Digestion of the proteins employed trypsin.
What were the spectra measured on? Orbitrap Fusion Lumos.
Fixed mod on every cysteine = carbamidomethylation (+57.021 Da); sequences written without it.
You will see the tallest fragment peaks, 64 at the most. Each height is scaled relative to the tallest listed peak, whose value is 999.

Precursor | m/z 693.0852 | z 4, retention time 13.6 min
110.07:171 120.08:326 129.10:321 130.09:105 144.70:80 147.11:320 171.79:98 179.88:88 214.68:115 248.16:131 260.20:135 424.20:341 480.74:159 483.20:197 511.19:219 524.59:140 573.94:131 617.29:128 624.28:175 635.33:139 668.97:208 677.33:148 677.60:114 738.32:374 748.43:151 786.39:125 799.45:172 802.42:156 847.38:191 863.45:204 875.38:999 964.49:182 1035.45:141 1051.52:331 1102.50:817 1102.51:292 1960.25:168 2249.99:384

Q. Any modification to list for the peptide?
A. Yes. To be listed: cyclisation to pyroglutamate on the N-terminus and oxidation on M20.

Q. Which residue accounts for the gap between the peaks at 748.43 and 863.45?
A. Spacing 115.02 -> aspartate (D), residue mass 115.03.

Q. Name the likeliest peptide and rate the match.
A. (pyro)-QFDHLNHLNPDKFESTDLDM(ox)LIK [very strong, 99%]

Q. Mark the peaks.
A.
imm. H: 110.07
imm. F: 120.08
y1-H2O: 129.10
y1-NH3: 130.09
y1: 147.11
y2: 260.20
b4: 511.19
b5: 624.28
y5: 635.33
b6: 738.32
y6: 748.43
y7-CH4SO: 799.45
a7: 847.38
y7: 863.45
b7: 875.38
y8: 964.49
y9: 1051.52
b9: 1102.51
b19: 2249.99

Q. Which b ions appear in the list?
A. b4, b5, b6, b7, b9 and b19.

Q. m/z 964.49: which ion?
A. You are looking at y8 at m/z 964.49, which corresponds to the last 8 residues (TDLDMLIK), charge 1+.

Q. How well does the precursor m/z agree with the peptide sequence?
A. Theoretical m/z = 693.0852, thus error = 0.0 ppm.

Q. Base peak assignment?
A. m/z 875.38, ion b7, the first 7 residues (QFDHLNH), charge 1+.